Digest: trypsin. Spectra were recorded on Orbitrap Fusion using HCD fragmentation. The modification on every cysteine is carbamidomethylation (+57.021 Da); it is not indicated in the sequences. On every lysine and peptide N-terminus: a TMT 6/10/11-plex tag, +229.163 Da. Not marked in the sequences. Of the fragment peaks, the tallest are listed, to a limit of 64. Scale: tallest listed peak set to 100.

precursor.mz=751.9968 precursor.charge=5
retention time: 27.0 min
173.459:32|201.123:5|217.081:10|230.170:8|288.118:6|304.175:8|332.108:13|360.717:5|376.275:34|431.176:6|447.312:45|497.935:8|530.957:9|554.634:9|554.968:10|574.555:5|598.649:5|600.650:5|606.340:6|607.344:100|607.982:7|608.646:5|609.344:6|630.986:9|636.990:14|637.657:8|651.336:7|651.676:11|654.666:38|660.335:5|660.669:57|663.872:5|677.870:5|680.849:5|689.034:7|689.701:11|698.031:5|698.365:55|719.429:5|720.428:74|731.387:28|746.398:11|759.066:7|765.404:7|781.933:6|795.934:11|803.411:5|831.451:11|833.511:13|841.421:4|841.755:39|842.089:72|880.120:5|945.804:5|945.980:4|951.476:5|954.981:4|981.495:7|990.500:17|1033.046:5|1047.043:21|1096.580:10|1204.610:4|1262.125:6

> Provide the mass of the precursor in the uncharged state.
First m/z − 1.00728, then × 5: 3754.948 Da.

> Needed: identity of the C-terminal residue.
K, lysine.

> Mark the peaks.
- VT internal, 201.123
- TD internal, 217.081
- tag ion, 230.170
- TDA internal, 288.118
- y3++, 304.175
- TDD internal, 332.108
- y4++, 360.717
- y1+, 376.275
- VTDD internal, 431.176
- y2+, 447.312
- b8+++, 497.935
- b9+++, 530.957
- b10+++, 554.634
- b10+++ iso1, 554.968
- y3+, 607.344
- b11+++, 607.982
- b12+++, 636.990
- b13+++, 660.669
- b7++, 677.870
- b14+++, 698.365
- y4+, 720.428
- b15+++, 731.387
- b8++, 746.398
- b9++, 795.934
- b17+++, 803.411
- b10++, 831.451
- y5+, 833.511
- b18+++, 841.755
- b18+++ iso1, 842.089
- b12-H2O++, 945.980
- b21+++, 951.476
- b12++, 954.981
- b13-H2O++, 981.495
- b13++, 990.500
- b14++, 1047.043
- b15++, 1096.580
- b17++, 1204.610
- b18++, 1262.125

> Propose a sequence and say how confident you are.
LKENNHCHVACSALVTDDLTDAIICAK 0.99